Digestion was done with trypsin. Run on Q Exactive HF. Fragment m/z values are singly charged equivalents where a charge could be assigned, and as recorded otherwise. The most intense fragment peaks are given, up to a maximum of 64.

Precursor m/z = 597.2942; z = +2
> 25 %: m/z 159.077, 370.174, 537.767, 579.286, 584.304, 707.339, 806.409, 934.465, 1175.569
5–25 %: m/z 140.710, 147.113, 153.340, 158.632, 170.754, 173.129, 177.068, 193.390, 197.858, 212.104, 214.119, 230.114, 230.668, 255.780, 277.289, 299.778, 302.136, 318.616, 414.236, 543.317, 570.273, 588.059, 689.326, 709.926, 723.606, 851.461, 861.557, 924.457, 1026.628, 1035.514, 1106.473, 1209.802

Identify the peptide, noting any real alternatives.
TGTGAVQTEAMK, probability 0.99

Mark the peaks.
y1 = 147.113, y5 = 579.286, y6 = 707.339, y7 = 806.409, y9 = 934.465, y10 = 1035.514, b2 = 159.077, y6-H2O = 689.326, y11-H2O^2+ = 537.767, b5-H2O = 370.174, int QT-H2O = 212.104, int QT = 230.114, int TEA = 302.136

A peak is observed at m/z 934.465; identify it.
m/z 934.465, ion y9, the last 9 residues (GAVQTEAMK), charge 1+.

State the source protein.
Caprin-1 (Caprin1, Q60865), residues 42 to 53; it is shared, with other genes numbering 1.

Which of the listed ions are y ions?
y1, y5, y6, y7, y9 and y10.